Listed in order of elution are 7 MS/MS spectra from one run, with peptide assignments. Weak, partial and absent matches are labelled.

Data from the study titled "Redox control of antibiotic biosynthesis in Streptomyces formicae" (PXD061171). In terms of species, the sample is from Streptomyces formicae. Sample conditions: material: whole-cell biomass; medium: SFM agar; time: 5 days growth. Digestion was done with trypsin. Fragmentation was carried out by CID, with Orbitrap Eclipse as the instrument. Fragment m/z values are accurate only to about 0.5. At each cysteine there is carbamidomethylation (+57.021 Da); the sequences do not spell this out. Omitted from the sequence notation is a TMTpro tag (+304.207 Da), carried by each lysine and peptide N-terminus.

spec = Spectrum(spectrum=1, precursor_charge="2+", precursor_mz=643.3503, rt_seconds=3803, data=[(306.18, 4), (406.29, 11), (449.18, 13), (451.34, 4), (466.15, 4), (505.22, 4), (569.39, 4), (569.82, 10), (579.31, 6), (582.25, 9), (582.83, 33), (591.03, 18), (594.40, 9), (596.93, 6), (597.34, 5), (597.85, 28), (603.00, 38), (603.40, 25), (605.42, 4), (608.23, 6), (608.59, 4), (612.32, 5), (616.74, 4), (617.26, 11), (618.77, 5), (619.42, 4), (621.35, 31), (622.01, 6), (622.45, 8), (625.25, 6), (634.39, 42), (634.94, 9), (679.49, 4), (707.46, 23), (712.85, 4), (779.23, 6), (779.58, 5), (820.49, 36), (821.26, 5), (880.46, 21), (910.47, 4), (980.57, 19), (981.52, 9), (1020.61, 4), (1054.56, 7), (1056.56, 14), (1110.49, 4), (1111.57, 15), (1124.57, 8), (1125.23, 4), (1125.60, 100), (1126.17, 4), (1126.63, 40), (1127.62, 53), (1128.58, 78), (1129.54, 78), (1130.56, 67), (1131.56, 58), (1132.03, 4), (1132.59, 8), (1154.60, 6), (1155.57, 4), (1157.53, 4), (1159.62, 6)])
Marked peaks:
306.18 → y2
406.29 → b1
449.18 → y3-NH3
466.15 → y3
579.31 → y4
594.40 → b3
634.39 → prec-H2O(2+)
679.49 → a4
707.46 → b4
820.49 → b5
880.46 → y7
980.57 → b6
981.52 → b6+i
1111.57 → b7
Rank 1: TTSIICMR
Estimated probability: 65%
Alternative assignments: TTSILCMR, 30%

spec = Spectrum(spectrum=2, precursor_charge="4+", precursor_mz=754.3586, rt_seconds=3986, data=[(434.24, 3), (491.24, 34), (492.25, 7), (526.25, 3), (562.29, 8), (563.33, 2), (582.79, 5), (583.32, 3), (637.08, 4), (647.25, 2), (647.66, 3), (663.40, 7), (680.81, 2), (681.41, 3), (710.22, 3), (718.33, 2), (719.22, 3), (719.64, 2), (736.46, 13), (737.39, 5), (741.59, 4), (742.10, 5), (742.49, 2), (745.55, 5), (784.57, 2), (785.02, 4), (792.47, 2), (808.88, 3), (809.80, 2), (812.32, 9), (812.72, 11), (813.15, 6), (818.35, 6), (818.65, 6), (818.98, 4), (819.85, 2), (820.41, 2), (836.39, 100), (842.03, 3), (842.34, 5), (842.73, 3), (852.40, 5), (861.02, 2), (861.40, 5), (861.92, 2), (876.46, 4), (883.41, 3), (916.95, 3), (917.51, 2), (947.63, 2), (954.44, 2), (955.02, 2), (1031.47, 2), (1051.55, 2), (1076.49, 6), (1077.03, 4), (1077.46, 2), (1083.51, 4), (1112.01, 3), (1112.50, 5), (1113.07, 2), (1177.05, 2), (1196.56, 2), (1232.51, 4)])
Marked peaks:
434.24 → y3
491.24 → y4
492.25 → y4+i
562.29 → y5
563.33 → y5+i
663.40 → y6
792.47 → y7
1051.55 → b7
Rank 1: LSSSQEDLESEELREDAETAGCVR
Estimated probability: 90%
Mods: only the fixed ones
Calculated mass: 3013.4107 Da

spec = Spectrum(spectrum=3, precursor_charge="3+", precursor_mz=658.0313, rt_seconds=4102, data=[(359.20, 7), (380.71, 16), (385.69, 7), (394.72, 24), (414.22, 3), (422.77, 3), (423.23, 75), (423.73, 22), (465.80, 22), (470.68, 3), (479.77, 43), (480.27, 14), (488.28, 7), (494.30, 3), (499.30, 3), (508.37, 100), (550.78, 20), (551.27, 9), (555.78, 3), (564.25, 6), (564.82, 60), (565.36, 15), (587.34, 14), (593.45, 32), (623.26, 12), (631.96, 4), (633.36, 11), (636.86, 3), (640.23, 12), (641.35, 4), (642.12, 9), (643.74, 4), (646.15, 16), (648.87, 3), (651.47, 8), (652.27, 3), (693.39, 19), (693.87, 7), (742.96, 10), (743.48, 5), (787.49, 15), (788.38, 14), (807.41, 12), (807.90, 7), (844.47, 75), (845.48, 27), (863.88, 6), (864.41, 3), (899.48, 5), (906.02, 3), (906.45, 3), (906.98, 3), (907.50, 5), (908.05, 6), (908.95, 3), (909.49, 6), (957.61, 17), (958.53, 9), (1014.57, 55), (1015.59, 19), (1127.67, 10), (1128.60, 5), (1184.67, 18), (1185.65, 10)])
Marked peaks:
359.20 → y3
422.77 → y8(2+)
479.77 → y9(2+) or b7(2+)
488.28 → y4
564.82 → b9(2+) or y11(2+)
587.34 → y5
633.36 → b4-H2O
648.87 → b11-H2O(2+)
651.47 → b4
693.39 → b12(2+)
742.96 → b13(2+)
787.49 → y7
807.41 → b14(2+)
844.47 → y8
899.48 → b16(2+)
957.61 → y9
1014.57 → y10
1127.67 → y11
1184.67 → y12
Rank 1: TASSHGLGLGEAVELAR
Estimated probability: 99%
Mods: only the fixed ones
Calculated mass: 1971.0710 Da

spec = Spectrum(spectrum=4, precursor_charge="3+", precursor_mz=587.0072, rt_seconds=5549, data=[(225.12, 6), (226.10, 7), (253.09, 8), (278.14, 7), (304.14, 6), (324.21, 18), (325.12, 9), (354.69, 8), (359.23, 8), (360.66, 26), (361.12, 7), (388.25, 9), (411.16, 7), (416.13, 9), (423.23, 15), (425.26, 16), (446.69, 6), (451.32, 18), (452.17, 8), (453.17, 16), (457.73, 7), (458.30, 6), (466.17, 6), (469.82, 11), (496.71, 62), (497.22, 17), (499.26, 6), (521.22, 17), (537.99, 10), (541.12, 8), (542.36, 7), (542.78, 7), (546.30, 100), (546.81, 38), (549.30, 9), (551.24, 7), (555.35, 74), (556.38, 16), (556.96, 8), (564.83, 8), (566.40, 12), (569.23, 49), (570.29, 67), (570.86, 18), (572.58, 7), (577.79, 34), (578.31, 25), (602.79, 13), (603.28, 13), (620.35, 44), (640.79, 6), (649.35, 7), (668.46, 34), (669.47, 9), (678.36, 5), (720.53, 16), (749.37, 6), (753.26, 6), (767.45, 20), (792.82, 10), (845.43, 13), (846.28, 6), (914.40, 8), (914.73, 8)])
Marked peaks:
278.14 → y5(2+)
457.73 → y8(2+)
458.30 → y4
496.71 → b6(2+)
521.22 → a2
546.30 → b7(2+)
549.30 → b2
555.35 → y5
556.38 → y5+i
570.29 → y10(2+)
602.79 → b8(2+)
620.35 → b3
668.46 → y6
669.47 → y6+i
767.45 → y7
792.82 → b12(2+)
845.43 → b5
846.28 → b5+i
914.73 → y8
Rank 1: DEAPQFVLPLVAR
Estimated probability: 99%
Mods: only the fixed ones
Calculated mass: 1758.0001 Da

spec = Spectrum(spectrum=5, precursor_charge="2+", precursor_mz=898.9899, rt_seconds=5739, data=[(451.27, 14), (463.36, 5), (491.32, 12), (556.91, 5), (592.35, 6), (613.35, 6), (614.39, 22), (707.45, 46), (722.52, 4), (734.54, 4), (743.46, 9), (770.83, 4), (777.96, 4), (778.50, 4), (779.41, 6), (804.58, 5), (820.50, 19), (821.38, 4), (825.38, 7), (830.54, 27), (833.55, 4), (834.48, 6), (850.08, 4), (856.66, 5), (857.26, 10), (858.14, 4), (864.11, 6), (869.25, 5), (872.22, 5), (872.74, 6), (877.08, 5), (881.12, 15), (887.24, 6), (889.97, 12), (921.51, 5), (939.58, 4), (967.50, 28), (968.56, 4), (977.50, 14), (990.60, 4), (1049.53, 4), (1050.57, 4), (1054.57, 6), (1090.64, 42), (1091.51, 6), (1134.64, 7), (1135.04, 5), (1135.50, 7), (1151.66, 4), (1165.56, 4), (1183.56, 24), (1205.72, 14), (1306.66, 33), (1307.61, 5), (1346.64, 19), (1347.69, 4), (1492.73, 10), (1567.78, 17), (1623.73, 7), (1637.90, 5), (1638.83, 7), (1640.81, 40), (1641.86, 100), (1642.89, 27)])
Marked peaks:
451.27 → y1
463.36 → a1
491.32 → b1
592.35 → b2
614.39 → y2
707.45 → b3
743.46 → y3
820.50 → b4
821.38 → b4+i
830.54 → y4
889.97 → prec-H2O(2+)
939.58 → a5
967.50 → b5
968.56 → b5+i
977.50 → y5
1054.57 → b6
1090.64 → y6
1091.51 → y6+i
1165.56 → b7-H2O
1183.56 → b7
1205.72 → y7
1306.66 → y8
1307.61 → y8+i
1346.64 → b8
1347.69 → b8+i
Rank 1: WTDLFSEYK
Estimated probability: 99%
Mods: only the fixed ones
Calculated mass: 1795.9642 Da

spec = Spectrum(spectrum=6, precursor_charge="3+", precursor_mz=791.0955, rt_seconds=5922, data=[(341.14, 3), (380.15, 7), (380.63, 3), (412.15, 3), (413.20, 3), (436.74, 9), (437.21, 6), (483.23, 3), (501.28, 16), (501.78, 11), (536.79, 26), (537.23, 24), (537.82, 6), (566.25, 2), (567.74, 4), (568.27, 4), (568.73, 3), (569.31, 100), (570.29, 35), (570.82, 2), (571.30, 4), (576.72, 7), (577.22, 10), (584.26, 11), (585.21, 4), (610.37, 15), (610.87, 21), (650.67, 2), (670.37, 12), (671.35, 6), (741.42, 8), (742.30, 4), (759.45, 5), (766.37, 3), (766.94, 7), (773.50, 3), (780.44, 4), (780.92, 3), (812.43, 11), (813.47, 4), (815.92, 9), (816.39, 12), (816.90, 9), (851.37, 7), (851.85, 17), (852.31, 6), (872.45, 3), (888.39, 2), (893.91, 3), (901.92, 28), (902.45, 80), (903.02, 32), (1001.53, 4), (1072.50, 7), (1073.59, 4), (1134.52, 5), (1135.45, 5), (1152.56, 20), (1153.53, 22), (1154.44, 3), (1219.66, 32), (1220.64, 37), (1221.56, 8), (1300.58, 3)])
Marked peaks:
436.74 → b7(2+)
501.28 → b8(2+)
536.79 → b9(2+)
569.31 → y5
570.29 → y5+i
577.22 → y11(2+)
610.37 → b10(2+)
670.37 → y6
671.35 → y6+i
741.42 → y7
742.30 → y7+i
759.45 → b6
780.44 → b13(2+)
812.43 → y8
813.47 → y8+i
816.39 → b14(2+)
851.85 → b15(2+)
872.45 → b7
902.45 → b16(2+)
1001.53 → b8
1072.50 → b9
1073.59 → b9+i
1152.56 → y11
1219.66 → b10
Rank 1: AAVAAALEAFPGWAATPPAER
Estimated probability: 90%
Mods: only the fixed ones
Calculated mass: 2370.2657 Da

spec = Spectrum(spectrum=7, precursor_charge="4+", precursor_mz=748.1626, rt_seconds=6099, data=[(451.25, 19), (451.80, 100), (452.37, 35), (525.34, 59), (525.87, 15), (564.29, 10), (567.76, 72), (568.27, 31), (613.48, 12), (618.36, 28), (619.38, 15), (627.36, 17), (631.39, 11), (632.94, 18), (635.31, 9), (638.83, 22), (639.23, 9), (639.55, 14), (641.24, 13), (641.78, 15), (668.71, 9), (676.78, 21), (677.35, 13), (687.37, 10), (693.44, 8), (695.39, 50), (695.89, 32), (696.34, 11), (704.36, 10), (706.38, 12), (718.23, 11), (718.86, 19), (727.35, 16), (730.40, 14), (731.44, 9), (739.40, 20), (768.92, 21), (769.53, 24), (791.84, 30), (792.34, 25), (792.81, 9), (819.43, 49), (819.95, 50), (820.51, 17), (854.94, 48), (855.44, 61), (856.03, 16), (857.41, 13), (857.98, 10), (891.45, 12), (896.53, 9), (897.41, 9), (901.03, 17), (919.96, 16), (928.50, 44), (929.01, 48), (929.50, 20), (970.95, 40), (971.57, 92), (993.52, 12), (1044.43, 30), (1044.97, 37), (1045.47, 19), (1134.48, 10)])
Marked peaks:
525.34 → y6(2+)
618.36 → b3
619.38 → b3+i
676.78 → b10(2+)
687.37 → b4-H2O or y3-NH3
695.39 → y9(2+)
704.36 → y3
727.35 → b11(2+)
768.92 → y10(2+)
791.84 → b12-H2O(2+) or y18(3+)
819.95 → y11(2+)
855.44 → y12(2+)
857.41 → b13(2+)
891.45 → b6
929.01 → y13(2+)
970.95 → b15(2+)
1044.97 → b16(2+)
Rank 1: AEISADNEFATFINLFPTKPR
Estimated probability: 99%
Mods: only the fixed ones
Calculated mass: 2988.6206 Da